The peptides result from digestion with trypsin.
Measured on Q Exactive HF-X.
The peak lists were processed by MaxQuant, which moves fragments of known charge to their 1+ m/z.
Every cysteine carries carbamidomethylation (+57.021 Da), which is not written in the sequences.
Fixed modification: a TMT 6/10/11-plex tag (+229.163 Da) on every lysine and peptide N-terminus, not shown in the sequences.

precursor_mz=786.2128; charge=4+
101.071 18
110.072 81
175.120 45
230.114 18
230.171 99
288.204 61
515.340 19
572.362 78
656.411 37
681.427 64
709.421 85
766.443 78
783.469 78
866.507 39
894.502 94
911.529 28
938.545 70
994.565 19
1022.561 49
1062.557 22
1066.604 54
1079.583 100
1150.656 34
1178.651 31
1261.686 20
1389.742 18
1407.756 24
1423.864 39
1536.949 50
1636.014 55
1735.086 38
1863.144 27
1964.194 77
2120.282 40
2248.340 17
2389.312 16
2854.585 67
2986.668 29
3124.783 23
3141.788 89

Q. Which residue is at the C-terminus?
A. Arginine, i.e. R.

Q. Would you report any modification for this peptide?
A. No.

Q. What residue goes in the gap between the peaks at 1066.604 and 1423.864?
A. The match is lysine (K) with a TMT 6/10/11-plex tag: gap 357.260, residue mass 357.258.

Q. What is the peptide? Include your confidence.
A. IATGHGQQGVTQVVLKGAPGQPGTILR
Match confidence: 0.99

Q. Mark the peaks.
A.
- immonium Q, 101.071
- immonium H, 110.072
- y1, 175.120
- int. TQ, 230.114
- cleaved tag, 230.171
- y2, 288.204
- b3, 515.340
- b4, 572.362
- y6, 656.411
- a5, 681.427
- b5, 709.421
- b6, 766.443
- a7, 866.507
- b7, 894.502
- y9, 938.545
- a8, 994.565
- b8, 1022.561
- b9-NH3, 1062.557
- y11, 1066.604
- b9, 1079.583
- a10, 1150.656
- b10, 1178.651
- b11-H2O, 1261.686
- b12-H2O, 1389.742
- b12, 1407.756
- y12, 1423.864
- y13, 1536.949
- y14, 1636.014
- y15, 1735.086
- y16, 1863.144
- y17, 1964.194
- y19, 2120.282
- y20, 2248.340

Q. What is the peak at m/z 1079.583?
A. The signal at m/z 1079.583 is annotated b9: the first 9 residues (IATGHGQQG), charge 1+.

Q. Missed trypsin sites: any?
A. The missed-cleavage count is 1, with no cut after K16.

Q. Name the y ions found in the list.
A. y1, y2, y6, y9, y11, y12, y13, y14, y15, y16, y17, y19 and y20.